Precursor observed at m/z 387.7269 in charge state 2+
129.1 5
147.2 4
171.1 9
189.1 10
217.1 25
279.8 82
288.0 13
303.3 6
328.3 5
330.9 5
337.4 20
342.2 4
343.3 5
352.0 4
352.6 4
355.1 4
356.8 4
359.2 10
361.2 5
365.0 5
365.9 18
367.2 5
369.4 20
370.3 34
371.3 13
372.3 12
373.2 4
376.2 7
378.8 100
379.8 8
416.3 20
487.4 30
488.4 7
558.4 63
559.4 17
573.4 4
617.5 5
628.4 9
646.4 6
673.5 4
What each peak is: 147.2: y1 +K, 303.3: y2 +R, 416.3: y3 +L, 487.4: y4 +A, 558.4: y5 +A, 279.8: y5^2, 673.5: y6 +D, 337.4: y6^2, 217.1: b2 +TD, 288.0: b3 +A, 359.2: b4 +A, 628.4: b6 +LR, 129.1: y1-H2O, 189.1: a2, 378.8: precursor-H2O^2, 488.4: y4 iso1, 559.4: y5 iso1
Call: TDAALRK (prob. 0.99)
Modified residues: none; Molecular formula: C32H59N11O11; Matched intensity: 69%; Cleavages seen: 6 of 6; Residues the ladder does not order: none

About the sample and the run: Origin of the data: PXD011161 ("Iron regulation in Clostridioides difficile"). Species of origin: Clostridioides difficile 050-P50-2011. Recorded for this sample: material: cells (cytoplasmic proteome); genotype: wild type; treatment: low iron; dose: 0.2 µM iron; time: exponential growth phase; medium: Clostridium difficile minimal medium (CDMM). Proteins were digested with trypsin. The instrument in this experiment was LTQ Orbitrap Elite; ions were fragmented by CID. Fragment masses are of low resolution, good to about 0.5 m/z.